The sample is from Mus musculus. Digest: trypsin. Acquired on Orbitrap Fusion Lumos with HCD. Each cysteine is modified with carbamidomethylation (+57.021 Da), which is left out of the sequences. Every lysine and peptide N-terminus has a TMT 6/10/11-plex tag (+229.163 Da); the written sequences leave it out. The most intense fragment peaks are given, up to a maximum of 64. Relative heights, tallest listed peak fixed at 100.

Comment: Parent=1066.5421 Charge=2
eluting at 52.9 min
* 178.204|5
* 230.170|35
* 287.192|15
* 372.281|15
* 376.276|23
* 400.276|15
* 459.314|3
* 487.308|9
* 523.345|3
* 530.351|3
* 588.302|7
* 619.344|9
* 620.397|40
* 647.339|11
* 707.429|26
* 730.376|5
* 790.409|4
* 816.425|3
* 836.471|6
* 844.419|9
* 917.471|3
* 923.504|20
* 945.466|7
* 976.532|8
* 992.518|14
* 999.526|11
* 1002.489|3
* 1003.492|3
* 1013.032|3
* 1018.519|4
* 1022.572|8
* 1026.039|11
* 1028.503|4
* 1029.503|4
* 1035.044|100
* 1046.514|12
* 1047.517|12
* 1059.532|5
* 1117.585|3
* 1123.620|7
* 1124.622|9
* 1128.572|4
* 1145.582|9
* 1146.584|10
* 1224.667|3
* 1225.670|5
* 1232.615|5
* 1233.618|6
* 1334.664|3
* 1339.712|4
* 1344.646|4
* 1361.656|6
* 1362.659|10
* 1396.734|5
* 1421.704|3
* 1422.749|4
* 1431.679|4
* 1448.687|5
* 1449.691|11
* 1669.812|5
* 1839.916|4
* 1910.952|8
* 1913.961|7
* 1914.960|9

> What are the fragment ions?
y1 +K (376.276), y2 +F (523.345), y3 +P (620.397), y4 +S (707.429), y5 +E (836.471), y6 +S (923.504), y7 +V (1022.572), y8 +T (1123.620), y9 +T (1224.667), b1 +G (287.192), b2 +I (400.276), b3 +S (487.308), b4 +C (647.339), b5-CH4SO (730.376), b6-CH4SO (844.419), b7-CH4SO (945.466), b8-CH4SO (1046.514), b9-CH4SO (1145.582), b10-CH4SO (1232.615), b11-CH4SO (1361.656), b12-CH4SO (1448.687), a2 (372.281), a3 (459.314), a4 (619.344), intact tag (230.170), b8-CH4SO isotope (1047.517), y8 isotope (1124.622), b9-CH4SO isotope (1146.584), b10-CH4SO isotope (1233.618)

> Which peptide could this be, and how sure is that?
GISCM[Oxidation]NTTVSESPFK
ID confidence: very high
Lower-ranked matches: none

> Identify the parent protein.
Inorganic pyrophosphatase (Ppa1, Q9D819), residues 239 to 253.

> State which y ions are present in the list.
y1, y2, y3, y4, y5, y6, y7, y8 and y9.

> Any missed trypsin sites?
None present.